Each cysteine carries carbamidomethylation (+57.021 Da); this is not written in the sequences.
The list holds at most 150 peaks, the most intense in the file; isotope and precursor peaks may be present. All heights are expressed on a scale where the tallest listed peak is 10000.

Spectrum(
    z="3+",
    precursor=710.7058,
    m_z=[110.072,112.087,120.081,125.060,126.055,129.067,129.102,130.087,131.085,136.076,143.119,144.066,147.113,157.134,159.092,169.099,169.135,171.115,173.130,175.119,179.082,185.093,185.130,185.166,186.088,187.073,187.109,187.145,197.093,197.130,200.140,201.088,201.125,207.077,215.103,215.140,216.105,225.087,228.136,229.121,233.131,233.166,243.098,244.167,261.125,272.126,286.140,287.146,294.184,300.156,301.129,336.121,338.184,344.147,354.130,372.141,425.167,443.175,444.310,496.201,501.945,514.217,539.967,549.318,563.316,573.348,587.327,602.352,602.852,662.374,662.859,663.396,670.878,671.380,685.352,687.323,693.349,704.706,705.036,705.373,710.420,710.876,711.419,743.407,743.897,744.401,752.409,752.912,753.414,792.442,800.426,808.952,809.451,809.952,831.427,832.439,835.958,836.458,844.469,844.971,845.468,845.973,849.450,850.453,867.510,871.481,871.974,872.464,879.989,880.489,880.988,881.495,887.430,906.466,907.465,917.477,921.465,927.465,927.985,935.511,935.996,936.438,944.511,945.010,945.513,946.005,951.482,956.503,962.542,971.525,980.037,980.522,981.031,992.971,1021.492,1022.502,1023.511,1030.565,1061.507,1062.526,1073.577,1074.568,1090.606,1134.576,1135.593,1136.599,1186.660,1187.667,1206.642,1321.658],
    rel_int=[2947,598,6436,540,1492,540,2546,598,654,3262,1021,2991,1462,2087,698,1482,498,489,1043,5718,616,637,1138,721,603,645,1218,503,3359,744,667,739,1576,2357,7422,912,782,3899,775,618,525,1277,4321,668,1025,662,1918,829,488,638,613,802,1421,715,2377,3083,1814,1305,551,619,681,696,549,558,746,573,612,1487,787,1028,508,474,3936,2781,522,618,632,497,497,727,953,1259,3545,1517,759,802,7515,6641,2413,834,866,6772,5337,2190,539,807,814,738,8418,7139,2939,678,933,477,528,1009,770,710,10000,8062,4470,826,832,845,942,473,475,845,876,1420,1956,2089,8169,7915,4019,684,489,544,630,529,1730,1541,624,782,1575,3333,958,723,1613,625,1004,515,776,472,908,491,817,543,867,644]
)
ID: [+42.0106]-EAEAAIYHLQLFEELRR, probability 80%
Measured neutral mass: 2129.096 Da
Interpreted peaks: 110.07 [imm H], 112.09 [imm R-NH3], 120.08 [imm F], 136.08 [imm Y], 144.07 [a1+], 157.13 [internal AI-CO], 175.12 [y1+], 185.13 [internal AI], 201.09 [internal AE], 215.10 [a2+], 216.11 [a2+ isotope], 225.09 [b2-H2O+], 243.10 [b2+], 272.13 [internal AEA], 301.13 [internal YH], 344.15 [a3+], 354.13 [b3-H2O+], 372.14 [b3+], 425.17 [b4-H2O+], 443.18 [b4+], 444.31 [y3+], 496.20 [b5-H2O+], 514.22 [b5+], 573.35 [y4+], 602.35 [y9++], 602.85 [y9++ isotope], 670.88 [y10++], 671.38 [y10++ isotope], 704.71 [prec-H2O+++], 705.04 [prec-H2O+++ isotope], 705.37 [prec-H2O+++ 2nd isotope], 743.41 [y11-H2O++], 743.90 [y11-NH3++], 744.40 [y11-NH3++ isotope], 752.41 [y11++], 752.91 [y11++ isotope], 753.41 [y11++ 2nd isotope], 808.95 [y12++], 809.45 [y12++ isotope], 809.95 [y12++ 2nd isotope], 832.44 [y6-NH3+], 835.96 [y13-NH3++], 836.46 [y13-NH3++ isotope], 844.47 [y13++], 844.97 [y13++ isotope], 845.47 [y13++ 2nd isotope], 845.97 [y13++ 3rd isotope], 871.48 [y14-NH3++], 879.99 [y14++], 880.49 [y14++ isotope], 880.99 [y14++ 2nd isotope], 881.50 [y14++ 3rd isotope], 935.51 [y15-H2O++], 936.00 [y15-NH3++], 944.51 [y15++], 945.01 [y15++ isotope], 945.51 [y15++ 2nd isotope], 962.54 [y7+], 980.04 [y16++], 1022.50 [b9-H2O+], 1023.51 [b9-H2O+ isotope], 1073.58 [y8-NH3+], 1090.61 [y8+], 1186.66 [y9-NH3+], 1187.67 [y9-NH3+ isotope]

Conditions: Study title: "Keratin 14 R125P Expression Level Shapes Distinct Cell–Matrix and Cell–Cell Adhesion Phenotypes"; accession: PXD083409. Source species: Homo sapiens. Sample conditions: material: integrin adhesion complexes from keratinocytes; time: 72 h culture; extract: DTBP-crosslinked integrin adhesion complex isolation, in-gel trypsin digestion. Cleaved with trypsin. Measured on Q Exactive HF.